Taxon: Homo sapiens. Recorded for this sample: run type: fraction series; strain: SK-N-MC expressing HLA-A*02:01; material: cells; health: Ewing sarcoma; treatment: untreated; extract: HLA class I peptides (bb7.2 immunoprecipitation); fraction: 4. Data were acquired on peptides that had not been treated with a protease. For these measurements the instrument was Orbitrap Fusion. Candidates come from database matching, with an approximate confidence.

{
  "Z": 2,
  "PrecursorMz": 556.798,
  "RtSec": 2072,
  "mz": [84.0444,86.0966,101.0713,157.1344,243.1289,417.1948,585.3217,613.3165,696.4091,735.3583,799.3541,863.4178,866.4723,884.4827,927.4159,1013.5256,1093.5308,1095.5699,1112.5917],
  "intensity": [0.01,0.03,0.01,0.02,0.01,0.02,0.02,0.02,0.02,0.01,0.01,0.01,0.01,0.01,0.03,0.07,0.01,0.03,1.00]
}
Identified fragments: 696.4091 [y6], 417.1948 [b3 +RME], 613.3165 [b5 +PV], 866.4723 [b7 +PR], 585.3217 [a5], 1112.5917 [precursor], 84.0444 [immonium E-H2O]
ID: RMEPVPREV
Estimated probability: 0.90
Matched intensity: 81% | Backbone bonds with an ion: 3 of 8 | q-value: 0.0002 | Protein's organism: Homo sapiens | Residues whose order the peaks leave open: R1-E3, P4-V5, P6-R7, E8-V9